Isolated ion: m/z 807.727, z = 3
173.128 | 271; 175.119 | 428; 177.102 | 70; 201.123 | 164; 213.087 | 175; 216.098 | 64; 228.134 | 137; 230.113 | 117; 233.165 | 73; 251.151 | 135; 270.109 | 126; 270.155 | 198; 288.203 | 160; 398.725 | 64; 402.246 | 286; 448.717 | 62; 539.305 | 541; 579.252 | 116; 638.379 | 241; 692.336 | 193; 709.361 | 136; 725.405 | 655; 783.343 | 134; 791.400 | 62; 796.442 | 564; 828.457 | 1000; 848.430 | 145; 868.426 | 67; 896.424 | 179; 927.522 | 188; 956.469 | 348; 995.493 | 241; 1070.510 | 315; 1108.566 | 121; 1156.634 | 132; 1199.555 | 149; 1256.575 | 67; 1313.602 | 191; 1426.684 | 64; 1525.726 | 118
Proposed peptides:
#1 FGPDTQHLVLNENC[+57.0215]ASVHNLR - 99%
Mods: carbamidomethylation on C14; Chemical formula: C103H161N33O33S; Theoretical neutral mass: 2420.1655 Da; Backbone bonds with an ion: 14 of 20; Protein match: Zinc phosphodiesterase ELAC protein 2 (ELAC2, Q9BQ52); Position in protein: 361-381; Protein's organism: Homo sapiens; Neutral mass: 2420.159 Da; Stretches of unproven order: F1-H7
Assigned peaks:
- 175.12: y1
- 177.10: a2
- 213.09: int. PD
- 228.13: int. LN
- 230.11: int. TQ
- 251.15: int. HL
- 270.11: int. GPD
- 270.16: y4(2+)
- 288.20: y2
- 398.73: y7(2+)
- 402.25: y3
- 448.72: b8(2+)
- 539.31: y4
- 579.25: int. PDTQH
- 638.38: y5
- 692.34: int. PDTQHL
- 725.41: y6
- 783.34: b7
- 796.44: y7
- 868.43: a8
- 896.42: b8
- 956.47: y8
- 995.49: b9
- 1070.51: y9
- 1108.57: b10
- 1199.56: y10
- 1313.60: y11
- 1426.68: y12

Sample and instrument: Material from Homo sapiens was analysed. Experimental condition: strain: VM-CUB-1; material: cultured cells; genotype: HDAC5 overexpression (lentiviral); health: urothelial carcinoma; medium: DMEM GlutaMAX with 10% fetal calf serum. The enzyme used for digestion was trypsin. Run on Q Exactive, fragmented with HCD.